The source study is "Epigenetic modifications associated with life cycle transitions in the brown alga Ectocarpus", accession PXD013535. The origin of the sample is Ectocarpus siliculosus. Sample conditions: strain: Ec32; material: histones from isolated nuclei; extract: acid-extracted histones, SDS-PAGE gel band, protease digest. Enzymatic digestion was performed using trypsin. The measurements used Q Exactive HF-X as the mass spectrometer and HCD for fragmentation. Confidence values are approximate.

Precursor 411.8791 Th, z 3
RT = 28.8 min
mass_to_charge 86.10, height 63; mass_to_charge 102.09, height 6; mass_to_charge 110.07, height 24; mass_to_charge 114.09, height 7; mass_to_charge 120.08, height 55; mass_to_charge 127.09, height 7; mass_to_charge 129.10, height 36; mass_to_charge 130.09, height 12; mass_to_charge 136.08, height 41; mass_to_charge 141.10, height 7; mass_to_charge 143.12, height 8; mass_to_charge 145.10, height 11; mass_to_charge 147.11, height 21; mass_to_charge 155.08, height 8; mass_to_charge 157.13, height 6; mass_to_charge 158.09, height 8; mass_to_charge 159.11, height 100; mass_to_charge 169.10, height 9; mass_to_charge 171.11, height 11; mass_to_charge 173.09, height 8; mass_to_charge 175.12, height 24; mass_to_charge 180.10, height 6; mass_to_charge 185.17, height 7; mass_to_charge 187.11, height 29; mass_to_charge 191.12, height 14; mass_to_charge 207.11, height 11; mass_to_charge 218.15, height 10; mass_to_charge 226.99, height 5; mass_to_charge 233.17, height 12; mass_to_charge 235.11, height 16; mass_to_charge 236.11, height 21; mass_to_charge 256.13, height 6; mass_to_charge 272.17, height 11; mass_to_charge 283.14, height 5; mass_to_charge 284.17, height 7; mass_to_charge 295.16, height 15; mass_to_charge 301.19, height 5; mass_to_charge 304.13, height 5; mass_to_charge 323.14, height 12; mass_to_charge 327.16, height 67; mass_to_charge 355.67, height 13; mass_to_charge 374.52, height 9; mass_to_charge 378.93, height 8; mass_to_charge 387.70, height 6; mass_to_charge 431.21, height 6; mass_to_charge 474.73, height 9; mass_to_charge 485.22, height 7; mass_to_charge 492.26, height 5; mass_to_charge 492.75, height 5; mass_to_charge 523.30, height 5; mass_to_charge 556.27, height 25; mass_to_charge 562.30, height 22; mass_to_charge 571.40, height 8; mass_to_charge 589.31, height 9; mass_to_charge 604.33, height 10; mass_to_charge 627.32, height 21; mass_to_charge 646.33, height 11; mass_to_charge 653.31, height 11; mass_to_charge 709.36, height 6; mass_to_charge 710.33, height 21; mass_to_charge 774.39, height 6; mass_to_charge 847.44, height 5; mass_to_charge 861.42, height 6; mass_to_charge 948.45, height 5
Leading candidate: SVVSSFAGSQHK
Reliability: 99%
Lower-ranked matches: n/a
Modified residues: none; Elemental formula: C53H84N16O18; Calculated mass: 1232.6149 Da; Intensity explained: 36%; Bond coverage: 7 of 11; Protein: Aminopeptidase (Esi_0021_0133, D7FQZ3); Position in protein: 965-976; Observed mass: 1232.615 Da; Order taken from the database: S1-V2, A7-Q10
Assignments:
mass_to_charge 86.10, height 63, assignment ?; mass_to_charge 102.09, height 6, assignment ?; mass_to_charge 110.07, height 24, assignment immonium H; mass_to_charge 114.09, height 7, assignment ?; mass_to_charge 120.08, height 55, assignment immonium F; mass_to_charge 127.09, height 7, assignment ?; mass_to_charge 129.10, height 36, assignment y1-H2O+; mass_to_charge 130.09, height 12, assignment y1-NH3+; mass_to_charge 136.08, height 41, assignment ?; mass_to_charge 141.10, height 7, assignment ?; mass_to_charge 143.12, height 8, assignment ?; mass_to_charge 145.10, height 11, assignment ?; mass_to_charge 147.11, height 21, assignment y1+; mass_to_charge 155.08, height 8, assignment ?; mass_to_charge 157.13, height 6, assignment ?; mass_to_charge 158.09, height 8, assignment ?; mass_to_charge 159.11, height 100, assignment a2+; mass_to_charge 169.10, height 9, assignment b2-H2O+; mass_to_charge 171.11, height 11, assignment ?; mass_to_charge 173.09, height 8, assignment ?; mass_to_charge 175.12, height 24, assignment ?; mass_to_charge 180.10, height 6, assignment ?; mass_to_charge 185.17, height 7, assignment ?; mass_to_charge 187.11, height 29, assignment b2+; mass_to_charge 191.12, height 14, assignment ?; mass_to_charge 207.11, height 11, assignment ?; mass_to_charge 218.15, height 10, assignment ?; mass_to_charge 226.99, height 5, assignment ?; mass_to_charge 233.17, height 12, assignment ?; mass_to_charge 235.11, height 16, assignment ?; mass_to_charge 236.11, height 21, assignment ?; mass_to_charge 256.13, height 6, assignment ?; mass_to_charge 272.17, height 11, assignment ?; mass_to_charge 283.14, height 5, assignment ?; mass_to_charge 284.17, height 7, assignment y2+; mass_to_charge 295.16, height 15, assignment ?; mass_to_charge 301.19, height 5, assignment ?; mass_to_charge 304.13, height 5, assignment ?; mass_to_charge 323.14, height 12, assignment ?; mass_to_charge 327.16, height 67, assignment ?; mass_to_charge 355.67, height 13, assignment ?; mass_to_charge 374.52, height 9, assignment ?; mass_to_charge 378.93, height 8, assignment ?; mass_to_charge 387.70, height 6, assignment y7++; mass_to_charge 431.21, height 6, assignment y8++; mass_to_charge 474.73, height 9, assignment y9++; mass_to_charge 485.22, height 7, assignment ?; mass_to_charge 492.26, height 5, assignment ?; mass_to_charge 492.75, height 5, assignment ?; mass_to_charge 523.30, height 5, assignment ?; mass_to_charge 556.27, height 25, assignment ?; mass_to_charge 562.30, height 22, assignment ?; mass_to_charge 571.40, height 8, assignment ?; mass_to_charge 589.31, height 9, assignment ?; mass_to_charge 604.33, height 10, assignment ?; mass_to_charge 627.32, height 21, assignment y6+; mass_to_charge 646.33, height 11, assignment ?; mass_to_charge 653.31, height 11, assignment ?; mass_to_charge 709.36, height 6, assignment ?; mass_to_charge 710.33, height 21, assignment ?; mass_to_charge 774.39, height 6, assignment y7+; mass_to_charge 847.44, height 5, assignment ?; mass_to_charge 861.42, height 6, assignment y8+; mass_to_charge 948.45, height 5, assignment y9+